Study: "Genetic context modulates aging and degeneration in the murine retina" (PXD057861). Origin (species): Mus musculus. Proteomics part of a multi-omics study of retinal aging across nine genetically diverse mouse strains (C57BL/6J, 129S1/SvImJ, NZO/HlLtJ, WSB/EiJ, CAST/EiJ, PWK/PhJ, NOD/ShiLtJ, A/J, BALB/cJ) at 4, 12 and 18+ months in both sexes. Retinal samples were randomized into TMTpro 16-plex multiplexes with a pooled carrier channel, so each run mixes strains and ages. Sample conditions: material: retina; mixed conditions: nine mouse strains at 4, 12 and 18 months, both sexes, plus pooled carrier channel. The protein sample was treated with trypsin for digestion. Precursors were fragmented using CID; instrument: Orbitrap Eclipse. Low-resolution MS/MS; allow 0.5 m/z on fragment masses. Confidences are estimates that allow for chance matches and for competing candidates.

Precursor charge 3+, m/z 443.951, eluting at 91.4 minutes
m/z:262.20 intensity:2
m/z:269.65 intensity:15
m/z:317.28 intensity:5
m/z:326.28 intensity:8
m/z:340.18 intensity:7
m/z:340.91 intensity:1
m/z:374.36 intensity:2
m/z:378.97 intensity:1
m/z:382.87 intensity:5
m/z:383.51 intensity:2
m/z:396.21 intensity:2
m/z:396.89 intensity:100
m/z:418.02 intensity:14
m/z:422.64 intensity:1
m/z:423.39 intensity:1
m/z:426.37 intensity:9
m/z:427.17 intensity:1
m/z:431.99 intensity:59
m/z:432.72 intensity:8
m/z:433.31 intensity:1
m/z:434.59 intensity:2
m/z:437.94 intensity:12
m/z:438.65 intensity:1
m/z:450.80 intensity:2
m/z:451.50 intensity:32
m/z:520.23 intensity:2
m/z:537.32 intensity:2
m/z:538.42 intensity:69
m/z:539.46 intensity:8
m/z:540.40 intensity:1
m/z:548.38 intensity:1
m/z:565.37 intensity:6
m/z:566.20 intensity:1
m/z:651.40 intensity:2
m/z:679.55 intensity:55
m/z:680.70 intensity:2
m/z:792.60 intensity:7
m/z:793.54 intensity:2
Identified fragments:
  269.65 y2++
  374.36 y5-H2O++
  383.51 y5++
  396.89 b5++
  437.94 p-H2O+++
  451.50 y1
  537.32 a2
  538.42 y2
  539.46 y2 13C
  565.37 b2
  566.20 b2 13C
  792.60 b5
  793.54 b5 13C
Best match: (tmtpro)-FLLGGSK(tmtpro)
Match probability: 0.95
Elemental formula: C50[13C]14H106N10[15N]4O15 | Matched intensity: 57% | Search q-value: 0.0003 | Protein match: Granule associated Rac and RHOG effector 1 (Garre1, Q8C5X1) | Location: 17-23 | Species: Mus musculus | Measured neutral mass: 1328.831 Da | Stretches of unproven order: F1-L2, L3-G5